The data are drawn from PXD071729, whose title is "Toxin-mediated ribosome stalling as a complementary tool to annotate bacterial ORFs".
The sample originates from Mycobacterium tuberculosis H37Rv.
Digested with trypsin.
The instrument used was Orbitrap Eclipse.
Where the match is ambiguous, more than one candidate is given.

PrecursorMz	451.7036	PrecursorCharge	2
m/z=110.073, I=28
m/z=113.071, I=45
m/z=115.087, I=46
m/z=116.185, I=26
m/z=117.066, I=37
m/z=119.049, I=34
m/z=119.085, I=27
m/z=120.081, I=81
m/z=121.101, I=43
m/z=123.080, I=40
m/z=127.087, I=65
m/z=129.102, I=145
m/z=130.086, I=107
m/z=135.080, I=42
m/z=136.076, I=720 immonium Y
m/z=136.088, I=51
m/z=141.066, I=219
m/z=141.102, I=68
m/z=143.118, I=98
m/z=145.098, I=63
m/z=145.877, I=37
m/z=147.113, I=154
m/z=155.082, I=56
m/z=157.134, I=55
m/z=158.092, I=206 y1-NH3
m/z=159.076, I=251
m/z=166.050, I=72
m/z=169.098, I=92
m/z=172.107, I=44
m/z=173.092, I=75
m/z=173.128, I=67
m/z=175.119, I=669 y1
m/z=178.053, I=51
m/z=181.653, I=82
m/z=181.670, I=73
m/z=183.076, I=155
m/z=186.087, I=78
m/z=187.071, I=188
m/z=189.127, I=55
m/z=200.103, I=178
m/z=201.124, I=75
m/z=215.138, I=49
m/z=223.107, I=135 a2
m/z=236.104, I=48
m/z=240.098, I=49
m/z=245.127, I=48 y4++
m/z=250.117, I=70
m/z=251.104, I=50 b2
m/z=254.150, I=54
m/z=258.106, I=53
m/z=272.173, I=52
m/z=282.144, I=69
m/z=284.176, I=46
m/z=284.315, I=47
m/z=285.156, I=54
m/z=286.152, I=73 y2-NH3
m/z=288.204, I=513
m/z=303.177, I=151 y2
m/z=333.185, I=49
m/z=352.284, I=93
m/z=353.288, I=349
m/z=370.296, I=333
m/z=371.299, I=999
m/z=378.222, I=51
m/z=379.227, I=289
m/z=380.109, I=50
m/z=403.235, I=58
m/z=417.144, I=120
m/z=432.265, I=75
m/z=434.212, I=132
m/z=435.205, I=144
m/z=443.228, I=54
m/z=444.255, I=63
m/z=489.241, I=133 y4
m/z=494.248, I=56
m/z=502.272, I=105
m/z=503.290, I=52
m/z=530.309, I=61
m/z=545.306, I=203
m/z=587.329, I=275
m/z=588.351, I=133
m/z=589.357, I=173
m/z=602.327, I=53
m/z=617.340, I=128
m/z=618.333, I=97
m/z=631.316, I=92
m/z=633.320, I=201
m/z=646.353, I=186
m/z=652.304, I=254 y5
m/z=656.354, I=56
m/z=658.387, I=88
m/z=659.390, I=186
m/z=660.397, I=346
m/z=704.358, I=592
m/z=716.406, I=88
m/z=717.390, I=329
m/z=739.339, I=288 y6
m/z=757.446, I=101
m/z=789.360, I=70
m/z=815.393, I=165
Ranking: {"YSYGEQR": "95%"}
Mass error: -0.4 ppm | Matched intensity: 20% | Bond coverage: 5 of 6 | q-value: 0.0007 | Protein match: Haloalkane dehalogenase 3 (dhaA, P9WMR9) | Position in protein: 81-87 | Organism: Mycobacterium tuberculosis | Neutral mass: 901.393 Da | Residues whose order the peaks leave open: G4-E5
Likely interfering peptide: GEATEQLR/2 at m/z 452.23, with b2 = 187.071, b3 = 258.106, y2 = 288.204, y4 = 545.306, y5 = 646.353, y6 = 717.390